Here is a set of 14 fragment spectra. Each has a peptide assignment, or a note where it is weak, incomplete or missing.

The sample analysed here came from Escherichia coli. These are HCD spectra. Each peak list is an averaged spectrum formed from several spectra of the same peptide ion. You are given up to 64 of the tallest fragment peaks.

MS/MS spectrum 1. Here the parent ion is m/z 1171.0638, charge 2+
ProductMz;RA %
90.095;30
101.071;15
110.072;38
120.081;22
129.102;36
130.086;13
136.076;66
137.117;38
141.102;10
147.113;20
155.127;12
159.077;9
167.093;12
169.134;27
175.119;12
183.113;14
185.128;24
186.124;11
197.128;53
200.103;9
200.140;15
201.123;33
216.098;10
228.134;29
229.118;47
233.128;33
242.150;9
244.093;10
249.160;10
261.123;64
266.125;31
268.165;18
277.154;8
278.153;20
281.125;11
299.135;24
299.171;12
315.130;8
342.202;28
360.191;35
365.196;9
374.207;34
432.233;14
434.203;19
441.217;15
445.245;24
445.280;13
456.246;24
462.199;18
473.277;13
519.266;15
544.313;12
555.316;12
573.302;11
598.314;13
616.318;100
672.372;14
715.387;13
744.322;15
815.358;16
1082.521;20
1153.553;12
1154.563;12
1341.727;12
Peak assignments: y1 147.113, y2 278.153, y3 441.217, y6 744.322, y7 815.358, y10 1082.521, y11 1153.553, b2 197.128, b3 360.191, b4 473.277, b5 544.313, b6 672.372, y1-H2O 129.102, y1-NH3 130.086, y2-NH3 261.123, a2 169.134, a4 445.280, int AVA 242.150, int PAV 268.165, int AQV 299.171, int PYI 374.207, int PYIA 445.245, int PYIAQ 573.302, imm. Q 101.071, imm. Y 136.076, y11 isotope 1154.563
Call: VPYIAQVM(+57.02)NDAPAVASTDYMK (95%)

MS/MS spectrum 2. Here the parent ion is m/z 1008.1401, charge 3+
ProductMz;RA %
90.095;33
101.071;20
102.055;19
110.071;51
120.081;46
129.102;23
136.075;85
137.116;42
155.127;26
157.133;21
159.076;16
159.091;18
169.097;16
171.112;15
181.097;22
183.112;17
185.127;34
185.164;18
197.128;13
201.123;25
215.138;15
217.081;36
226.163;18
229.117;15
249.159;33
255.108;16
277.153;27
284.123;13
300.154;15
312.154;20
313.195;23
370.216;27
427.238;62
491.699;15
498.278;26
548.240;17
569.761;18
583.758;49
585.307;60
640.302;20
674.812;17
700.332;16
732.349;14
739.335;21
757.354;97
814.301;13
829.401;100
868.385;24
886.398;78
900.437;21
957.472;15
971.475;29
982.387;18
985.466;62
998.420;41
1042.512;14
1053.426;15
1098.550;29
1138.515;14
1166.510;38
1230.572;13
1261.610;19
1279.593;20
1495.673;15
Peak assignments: no ion series assigned
Call: none found

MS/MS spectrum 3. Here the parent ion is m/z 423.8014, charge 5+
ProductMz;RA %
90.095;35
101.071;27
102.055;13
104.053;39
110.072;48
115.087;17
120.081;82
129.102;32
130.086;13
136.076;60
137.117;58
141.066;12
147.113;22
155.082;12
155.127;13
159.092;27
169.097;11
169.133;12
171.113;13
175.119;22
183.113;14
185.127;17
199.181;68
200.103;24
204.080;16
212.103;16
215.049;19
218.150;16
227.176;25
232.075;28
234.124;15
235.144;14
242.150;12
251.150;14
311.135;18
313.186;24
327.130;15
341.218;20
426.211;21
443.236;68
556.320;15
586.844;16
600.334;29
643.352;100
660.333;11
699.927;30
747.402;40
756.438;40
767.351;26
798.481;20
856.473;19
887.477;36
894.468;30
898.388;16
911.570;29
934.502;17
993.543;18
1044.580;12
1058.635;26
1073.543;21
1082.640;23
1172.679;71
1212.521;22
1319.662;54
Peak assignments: y1 175.119, y4 443.236, y5 556.320, y6 643.352, y7 756.438, y8 887.477, y10 1073.543, b2 251.150, b7 767.351, y4-NH3 426.211, int GLA 242.150, imm. Q 101.071, imm. E 102.055, imm. M 104.053, imm. H 110.072
Call: IHGLADC(+57.02)M(+15.99)QGEMISLPGNR (75%) or IHGLADC(+57.02)MQGEM(+15.99)ISLPGNR (20%)

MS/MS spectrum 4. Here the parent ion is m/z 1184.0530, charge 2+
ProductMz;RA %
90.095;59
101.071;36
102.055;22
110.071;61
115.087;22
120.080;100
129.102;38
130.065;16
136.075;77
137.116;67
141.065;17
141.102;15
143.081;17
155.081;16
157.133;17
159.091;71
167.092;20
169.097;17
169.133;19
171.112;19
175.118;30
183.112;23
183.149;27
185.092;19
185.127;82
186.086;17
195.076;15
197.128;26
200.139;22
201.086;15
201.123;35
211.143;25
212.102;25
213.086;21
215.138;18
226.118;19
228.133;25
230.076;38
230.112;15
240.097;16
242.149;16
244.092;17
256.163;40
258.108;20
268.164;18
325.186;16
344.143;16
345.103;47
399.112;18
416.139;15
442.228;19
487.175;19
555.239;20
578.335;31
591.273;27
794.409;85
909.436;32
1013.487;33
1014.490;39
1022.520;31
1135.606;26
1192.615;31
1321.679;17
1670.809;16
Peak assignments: b2 143.081, b5 487.175, y2-NH3 230.112, b3-NH3 240.097, a2 115.087, imm. E 102.055, imm. F 120.080, imm. W 159.091
Call: AANDDLLNSF(+0.98)WLLDSEK(+0.98)GEAR(+0.98) (40%) or AANDDLLN(+0.98)SF(+0.98)WLLDSEK(+0.98)GEAR (15%)

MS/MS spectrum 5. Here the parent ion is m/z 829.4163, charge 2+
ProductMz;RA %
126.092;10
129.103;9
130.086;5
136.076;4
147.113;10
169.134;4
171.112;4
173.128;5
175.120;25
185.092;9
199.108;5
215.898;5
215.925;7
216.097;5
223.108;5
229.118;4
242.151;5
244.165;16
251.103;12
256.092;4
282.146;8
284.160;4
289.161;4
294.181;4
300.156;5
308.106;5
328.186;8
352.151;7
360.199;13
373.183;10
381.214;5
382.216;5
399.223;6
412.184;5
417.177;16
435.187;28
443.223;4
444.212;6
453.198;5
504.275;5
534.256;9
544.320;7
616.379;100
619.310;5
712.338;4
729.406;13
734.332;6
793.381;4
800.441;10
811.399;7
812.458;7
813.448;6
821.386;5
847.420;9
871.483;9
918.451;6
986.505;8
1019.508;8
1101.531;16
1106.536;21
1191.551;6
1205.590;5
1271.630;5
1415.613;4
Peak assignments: y1 175.120, y2 289.161, y3 360.199, y5 544.320, y7 729.406, y8 800.441, y9 871.483, y10 986.505, y11 1101.531, b4-NH3 412.184, a1 129.103
Call: (+43.01)-INSAKDDAAGQAIANR (65%) or INSAK(+43.01)DDAAGQAIANR (30%)

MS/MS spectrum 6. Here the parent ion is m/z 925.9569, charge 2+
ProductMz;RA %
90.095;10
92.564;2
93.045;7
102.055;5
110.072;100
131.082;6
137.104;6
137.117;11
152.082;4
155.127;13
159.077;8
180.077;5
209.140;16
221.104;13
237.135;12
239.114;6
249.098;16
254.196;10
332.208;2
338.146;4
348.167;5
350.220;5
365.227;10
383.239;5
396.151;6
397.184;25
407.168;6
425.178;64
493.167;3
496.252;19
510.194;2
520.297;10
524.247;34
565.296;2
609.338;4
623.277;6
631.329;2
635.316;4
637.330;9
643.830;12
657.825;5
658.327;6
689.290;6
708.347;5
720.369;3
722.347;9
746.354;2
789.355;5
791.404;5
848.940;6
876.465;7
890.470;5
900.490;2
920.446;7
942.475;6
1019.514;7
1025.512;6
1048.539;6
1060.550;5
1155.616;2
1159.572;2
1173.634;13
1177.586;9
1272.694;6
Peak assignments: b2 159.077, b4 425.178, b5 524.247, b6 637.330, b4-H2O 407.168, b7-H2O 720.369, a2 131.082, a4 397.184, a5 496.252, a6 609.338, int AEH 338.146, int HVL 350.220, imm. E 102.055, imm. H 110.072
Call: SAEHVLTM(+57.02)LNEH(+57.02)EVK (55%) or SAEHVLTM(+57.02)LNE(+57.02)HEVK (15%) or SAEHVLTM(+57.02)LNEHE(+57.02)VK (15%)

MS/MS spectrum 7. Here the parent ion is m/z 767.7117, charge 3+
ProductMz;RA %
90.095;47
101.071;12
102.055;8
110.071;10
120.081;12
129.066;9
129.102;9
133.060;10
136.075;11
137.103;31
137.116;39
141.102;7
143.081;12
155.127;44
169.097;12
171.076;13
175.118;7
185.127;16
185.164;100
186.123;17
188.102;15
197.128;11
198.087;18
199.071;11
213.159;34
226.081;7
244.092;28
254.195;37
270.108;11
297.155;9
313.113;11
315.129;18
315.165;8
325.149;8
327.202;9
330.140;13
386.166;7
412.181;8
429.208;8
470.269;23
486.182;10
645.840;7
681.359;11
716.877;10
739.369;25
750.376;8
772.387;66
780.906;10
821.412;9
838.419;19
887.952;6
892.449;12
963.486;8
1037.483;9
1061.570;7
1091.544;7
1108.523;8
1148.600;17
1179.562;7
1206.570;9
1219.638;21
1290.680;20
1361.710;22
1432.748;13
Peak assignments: b2 213.159, b3 327.202, b20++ 963.486, y17-H2O++ 821.412, b7-H2O 739.369, a2 185.164, imm. E 102.055
Call: LVNTN(+0.98)VDQ(+0.98)AAAASGRVPGDSEVK(+0.98) (25%) or LVN(+0.98)TN(+0.98)VDQAAAASGRVPGDSEVK(+0.98) (10%) or LVN(+0.98)TNVDQ(+0.98)AAAASGRVPGDSEVK(+0.98) (5%) or LVNTNVDQ(+0.98)AAAASGR(+0.98)VPGDSEVK(+0.98) (5%)

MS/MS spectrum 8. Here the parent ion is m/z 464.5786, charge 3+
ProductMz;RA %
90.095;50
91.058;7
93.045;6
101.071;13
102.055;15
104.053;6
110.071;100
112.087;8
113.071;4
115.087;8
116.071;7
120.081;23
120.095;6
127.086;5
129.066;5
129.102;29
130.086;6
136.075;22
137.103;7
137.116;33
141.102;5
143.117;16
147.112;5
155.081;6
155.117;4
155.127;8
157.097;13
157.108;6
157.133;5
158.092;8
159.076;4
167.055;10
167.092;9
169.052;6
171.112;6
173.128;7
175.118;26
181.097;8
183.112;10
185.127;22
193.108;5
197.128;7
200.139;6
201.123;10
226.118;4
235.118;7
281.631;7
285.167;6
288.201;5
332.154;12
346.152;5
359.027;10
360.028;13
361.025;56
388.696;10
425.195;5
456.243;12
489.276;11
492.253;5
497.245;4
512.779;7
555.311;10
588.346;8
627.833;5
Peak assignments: y1 175.118, y2 288.201, y4 489.276, y5 588.346, y10++ 627.833, b3 425.195, b4++ 281.631, b5++ 346.152, y1-H2O 157.108, y1-NH3 158.092, imm. E 102.055, imm. M 104.053, imm. H 110.071, imm. R-NH3 112.087
Call: HM(+57.02)VHELVSNLR (45%) or HMVH(+57.02)ELVSNLR (40%) or H(+57.02)MVHELVSNLR (10%)

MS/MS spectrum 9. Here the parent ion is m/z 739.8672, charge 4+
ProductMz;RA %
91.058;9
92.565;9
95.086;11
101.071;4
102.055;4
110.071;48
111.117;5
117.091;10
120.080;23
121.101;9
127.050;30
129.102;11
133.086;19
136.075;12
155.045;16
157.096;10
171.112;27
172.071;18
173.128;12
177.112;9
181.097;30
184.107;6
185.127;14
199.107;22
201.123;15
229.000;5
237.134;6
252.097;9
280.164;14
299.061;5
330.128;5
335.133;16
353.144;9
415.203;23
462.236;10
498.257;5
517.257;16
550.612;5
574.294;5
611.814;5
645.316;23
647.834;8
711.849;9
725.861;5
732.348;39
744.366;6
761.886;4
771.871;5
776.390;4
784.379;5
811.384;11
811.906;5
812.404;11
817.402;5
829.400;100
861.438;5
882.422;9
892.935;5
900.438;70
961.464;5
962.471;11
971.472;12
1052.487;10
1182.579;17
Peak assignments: y9 861.438, y17++ 812.404, b2 172.071, b11++ 574.294, b2-NH3 155.045, b3-NH3 252.097, b4-NH3 353.144, imm. E 102.055, imm. H 110.071, imm. F 120.080
Call: GNPTVEAEVHLEGGFVGM(+15.99)A(+42.05)AAPSGASTGSR(+42.05) (60%)

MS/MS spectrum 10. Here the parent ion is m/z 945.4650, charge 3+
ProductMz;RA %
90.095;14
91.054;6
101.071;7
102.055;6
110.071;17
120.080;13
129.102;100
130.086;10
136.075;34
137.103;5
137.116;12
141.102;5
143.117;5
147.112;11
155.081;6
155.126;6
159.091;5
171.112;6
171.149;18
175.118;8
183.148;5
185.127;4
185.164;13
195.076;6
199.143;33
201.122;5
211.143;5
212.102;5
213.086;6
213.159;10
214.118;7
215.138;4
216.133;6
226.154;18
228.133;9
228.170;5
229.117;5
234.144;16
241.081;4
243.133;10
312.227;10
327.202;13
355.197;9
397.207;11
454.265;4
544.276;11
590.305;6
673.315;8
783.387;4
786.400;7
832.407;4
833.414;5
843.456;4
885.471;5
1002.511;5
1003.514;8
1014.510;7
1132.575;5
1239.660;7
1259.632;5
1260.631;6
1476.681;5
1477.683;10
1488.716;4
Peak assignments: y1 147.112, y2 234.144, y3 397.207, y4 544.276, y5 673.315, y6 786.400, y7 885.471, y8 1014.510, y10 1239.660, y1-H2O 129.102, y1-NH3 130.086, y2-H2O 216.133, int PKE 355.197, int PKEV 454.265, imm. E 102.055, imm. F 120.080, imm. Y 136.075
Call: (+43.01)-VKGLIEEM(+15.99)ASAYEDPKEVIEFYSK (50%) or VKGLIEEM(+15.99)ASAYEDPK(+43.01)EVIEFYSK (20%) or VK(+43.01)GLIEEM(+15.99)ASAYEDPKEVIEFYSK (20%)

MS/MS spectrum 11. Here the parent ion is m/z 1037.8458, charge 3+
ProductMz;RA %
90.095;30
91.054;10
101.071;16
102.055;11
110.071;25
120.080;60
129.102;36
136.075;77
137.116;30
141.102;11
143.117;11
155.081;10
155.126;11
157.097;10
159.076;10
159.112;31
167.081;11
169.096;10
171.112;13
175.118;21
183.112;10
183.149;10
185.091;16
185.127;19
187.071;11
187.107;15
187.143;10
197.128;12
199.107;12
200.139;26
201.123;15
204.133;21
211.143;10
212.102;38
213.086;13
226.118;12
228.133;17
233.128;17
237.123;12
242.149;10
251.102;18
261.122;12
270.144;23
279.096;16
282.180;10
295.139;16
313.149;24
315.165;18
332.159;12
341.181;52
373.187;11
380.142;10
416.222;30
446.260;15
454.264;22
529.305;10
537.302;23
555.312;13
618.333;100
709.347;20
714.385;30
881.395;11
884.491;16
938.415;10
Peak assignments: y1 175.118, y5 618.333, b2 159.076, y6-NH3 714.385, b3-H2O 212.102, int PFQ 373.187, imm. Q 101.071, imm. E 102.055, imm. F 120.080
Call: TGAALTLDGATFSSET(+42.01)TLNNGTNTIPFQAR (60%) or TVWEEVSGGLDIMKIGNTEM(+15.99)PSRAYVGR (15%)

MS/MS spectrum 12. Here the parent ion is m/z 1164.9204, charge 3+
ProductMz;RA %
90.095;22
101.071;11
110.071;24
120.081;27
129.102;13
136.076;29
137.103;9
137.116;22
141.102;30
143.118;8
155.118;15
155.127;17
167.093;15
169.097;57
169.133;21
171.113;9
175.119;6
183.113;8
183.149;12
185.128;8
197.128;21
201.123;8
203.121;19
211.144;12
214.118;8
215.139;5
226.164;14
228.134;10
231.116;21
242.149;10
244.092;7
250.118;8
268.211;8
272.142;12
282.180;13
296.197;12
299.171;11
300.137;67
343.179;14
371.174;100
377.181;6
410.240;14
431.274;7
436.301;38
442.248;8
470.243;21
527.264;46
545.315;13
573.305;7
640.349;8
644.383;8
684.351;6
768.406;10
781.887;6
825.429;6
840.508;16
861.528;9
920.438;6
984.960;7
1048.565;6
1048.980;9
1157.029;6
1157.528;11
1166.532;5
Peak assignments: b2 231.116, b7 825.429, y1-H2O 129.102, b4-H2O 470.243, a2 203.121, imm. H 110.071, imm. F 120.081, imm. Y 136.076
Call: VMVT(+57.02)SHLGR(+57.02)PTE(+57.02)GEYNEEFSLLPVVNYLK (15%) or VMVT(+57.02)SHLGR(+57.02)PTEGE(+57.02)YNEEFSLLPVVNYLK (15%) or VMVT(+57.02)SHLGR(+57.02)PTEGEYNE(+57.02)EFSLLPVVNYLK (10%) or VMVT(+57.02)SHLGR(+57.02)PTEGEYNEE(+57.02)FSLLPVVNYLK (10%)

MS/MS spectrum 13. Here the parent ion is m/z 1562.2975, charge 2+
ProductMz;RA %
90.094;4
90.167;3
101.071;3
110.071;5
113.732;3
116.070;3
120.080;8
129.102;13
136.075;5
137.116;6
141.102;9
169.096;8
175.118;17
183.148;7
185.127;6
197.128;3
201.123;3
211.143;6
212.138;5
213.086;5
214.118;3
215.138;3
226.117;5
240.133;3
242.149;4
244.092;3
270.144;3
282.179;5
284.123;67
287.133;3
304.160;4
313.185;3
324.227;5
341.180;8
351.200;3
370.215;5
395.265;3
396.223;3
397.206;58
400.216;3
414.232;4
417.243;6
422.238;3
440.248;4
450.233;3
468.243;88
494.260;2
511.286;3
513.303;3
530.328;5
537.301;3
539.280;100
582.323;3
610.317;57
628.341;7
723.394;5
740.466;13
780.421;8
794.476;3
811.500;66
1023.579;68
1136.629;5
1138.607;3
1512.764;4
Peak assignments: y1 175.118, y2 304.160, y3 417.243, y4 530.328, y6 740.466, y7 811.500, y13 1512.764, b3 244.092, b11 1023.579, b12 1138.607, y2-NH3 287.133, y3-NH3 400.216, y4-NH3 513.303, y7-NH3 794.476, a2 101.071, int AAA 214.118, int AIG 242.149, int API 282.179, int PDA 284.123, int AAIG 313.185, int PII 324.227, int APII 395.265, int DAPI 397.206, int PDAPI 494.260
Call: AGDIAAAIGLK(+42.01)DVTTGDTLC(+57.02)DPDAPIILER (90%)

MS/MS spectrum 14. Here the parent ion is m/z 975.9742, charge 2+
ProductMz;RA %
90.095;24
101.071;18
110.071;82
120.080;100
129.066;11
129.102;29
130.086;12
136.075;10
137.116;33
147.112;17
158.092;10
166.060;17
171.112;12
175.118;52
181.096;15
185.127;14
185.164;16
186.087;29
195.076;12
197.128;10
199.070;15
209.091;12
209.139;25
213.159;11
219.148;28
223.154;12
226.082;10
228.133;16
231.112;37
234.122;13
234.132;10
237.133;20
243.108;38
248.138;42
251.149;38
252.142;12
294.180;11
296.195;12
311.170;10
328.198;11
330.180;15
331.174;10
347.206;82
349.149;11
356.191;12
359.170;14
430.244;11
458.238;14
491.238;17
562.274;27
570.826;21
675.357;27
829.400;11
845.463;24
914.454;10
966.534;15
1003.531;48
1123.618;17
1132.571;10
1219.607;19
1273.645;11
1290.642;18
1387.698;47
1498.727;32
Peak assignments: y1 175.118, y5 491.238, y6 562.274, y7 675.357, y9 845.463, y11 1003.531, y12 1132.571, y13 1219.607, y14 1290.642, y15 1387.698, y1-NH3 158.092, y16-NH3 1498.727, a1 130.086, int AGG 186.087, imm. Q 101.071, imm. F 120.080
Call: (+58.01)-VFMQPASEGTGIIAGGAMR (99%)